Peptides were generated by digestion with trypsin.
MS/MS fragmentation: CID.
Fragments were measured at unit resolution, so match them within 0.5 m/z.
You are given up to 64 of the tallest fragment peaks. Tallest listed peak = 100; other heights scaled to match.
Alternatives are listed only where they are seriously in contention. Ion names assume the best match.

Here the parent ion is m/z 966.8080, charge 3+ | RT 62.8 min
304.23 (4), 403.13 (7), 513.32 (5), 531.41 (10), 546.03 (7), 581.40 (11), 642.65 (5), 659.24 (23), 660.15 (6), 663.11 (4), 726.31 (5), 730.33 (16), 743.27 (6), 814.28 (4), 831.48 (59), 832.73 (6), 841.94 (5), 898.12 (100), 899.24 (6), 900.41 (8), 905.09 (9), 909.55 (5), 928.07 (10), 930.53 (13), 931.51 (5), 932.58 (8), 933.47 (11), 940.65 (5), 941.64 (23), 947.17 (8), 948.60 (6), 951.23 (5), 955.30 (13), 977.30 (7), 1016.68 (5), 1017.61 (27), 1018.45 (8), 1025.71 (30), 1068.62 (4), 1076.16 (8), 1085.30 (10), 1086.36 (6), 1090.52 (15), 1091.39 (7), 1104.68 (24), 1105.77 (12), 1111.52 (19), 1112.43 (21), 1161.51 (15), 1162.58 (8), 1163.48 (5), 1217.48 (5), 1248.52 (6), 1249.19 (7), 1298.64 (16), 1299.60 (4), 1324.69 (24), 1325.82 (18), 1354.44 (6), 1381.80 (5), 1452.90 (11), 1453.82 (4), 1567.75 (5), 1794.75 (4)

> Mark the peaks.
304.23 y2, 403.13 y3, 513.32 y4-H2O, 531.41 y4, 581.40 b9++, 659.24 y5, 660.15 y5 13C, 730.33 y6, 831.48 y7, 898.12 b15++, 905.09 y17++, 930.53 y8, 931.51 y8 13C, 932.58 b16-H2O++, 941.64 b16++, 977.30 b7, 1017.61 y9, 1025.71 b18-H2O++, 1076.16 b19-H2O++, 1085.30 b19++, 1090.52 b8, 1091.39 b8 13C, 1104.68 y10, 1105.77 y10 13C, 1111.52 b20-H2O++, 1161.51 b9, 1162.58 b9 13C, 1324.69 b10, 1325.82 b10 13C, 1381.80 b11, 1452.90 b12, 1453.82 b12 13C, 1567.75 b13, 1794.75 b15

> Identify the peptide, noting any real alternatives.
1. [+229.1629]-SC[+57.0215]SVAENIAYGADNLSSVTAQQVER, probability 99%

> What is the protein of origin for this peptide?
ATP-binding cassette sub-family B member 10, mitochondrial (Abcb10, Q9JI39, Mus musculus), residues 546 to 570.

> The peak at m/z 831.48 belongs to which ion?
m/z: 831.48 | Ion: y7 | Description: the last 7 residues (TAQQVER), charge 1+

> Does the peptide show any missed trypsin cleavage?
None present.